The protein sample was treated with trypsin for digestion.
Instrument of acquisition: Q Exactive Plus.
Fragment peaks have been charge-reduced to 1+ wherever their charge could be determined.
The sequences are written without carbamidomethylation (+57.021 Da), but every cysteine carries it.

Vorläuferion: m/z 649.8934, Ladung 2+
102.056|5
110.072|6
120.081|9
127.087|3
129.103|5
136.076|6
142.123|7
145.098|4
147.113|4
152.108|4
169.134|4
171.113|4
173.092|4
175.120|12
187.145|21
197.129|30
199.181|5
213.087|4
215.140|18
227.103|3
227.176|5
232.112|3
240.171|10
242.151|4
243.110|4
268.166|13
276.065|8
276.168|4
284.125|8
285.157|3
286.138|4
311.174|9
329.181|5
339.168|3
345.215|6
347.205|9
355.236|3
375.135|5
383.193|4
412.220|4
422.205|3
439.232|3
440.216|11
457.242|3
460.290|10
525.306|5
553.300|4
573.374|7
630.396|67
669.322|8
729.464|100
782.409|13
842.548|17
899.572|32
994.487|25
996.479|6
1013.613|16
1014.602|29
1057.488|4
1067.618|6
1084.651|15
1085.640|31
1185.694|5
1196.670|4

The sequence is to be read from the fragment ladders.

For precursor m/z 649.8934 and charge 2+: neutral mass 1297.772 Da.

The y-ion series, read from the C-terminus, with a start of 19.018 (water plus a proton):
y1 175.120: +156.102 = R
y2 276.168: +101.048 = T
y3 347.205: +71.037 = A
y4 460.290: +113.085 = L/I
y5 573.374: +113.084 = L/I
y6 630.396: +57.022 = G
y7 729.464: +99.068 = V
y8 842.548: +113.084 = L/I
y9 899.572: +57.024 = G
y10 1013.613: +114.041 = N
y11 1084.651: +71.038 = A
y12 1185.694: +101.043 = T
Whole peptide (MH+) minus the last y ion: 113.09 = L/I

b series, read from the N-terminus, beginning at a proton (1.007):
b2 215.140: +214.133 = a gap that may be L/I + T (this step gives no order)
b(n) 457.242: +242.102 = a gap that may be N + Q (this step gives no order)

The peptide that matches is LTANGIVGLLATR, with a calculated mass of 1297.772 Da. Telling L from I takes more than these masses.

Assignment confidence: confident, 99%
Labelled peaks:
- int. TA-CO, 145.098
- int. GI, 171.113
- int. TA, 173.092
- y1, 175.120
- a2, 187.145
- b2-H2O, 197.129
- int. LL-CO, 199.181
- b2, 215.140
- int. LL, 227.176
- int. ANG, 243.110
- b3-H2O, 268.166
- y2, 276.168
- int. NGI, 285.157
- y3, 347.205
- int. GLLA, 355.236
- b4-NH3, 383.193
- b5-H2O, 439.232
- b5-NH3, 440.216
- b5, 457.242
- y4, 460.290
- b6-NH3, 553.300
- y5, 573.374
- y6, 630.396
- y7, 729.464
- y8, 842.548
- y9, 899.572
- y10, 1013.613
- y11-NH3, 1067.618
- y11, 1084.651
- y12, 1185.694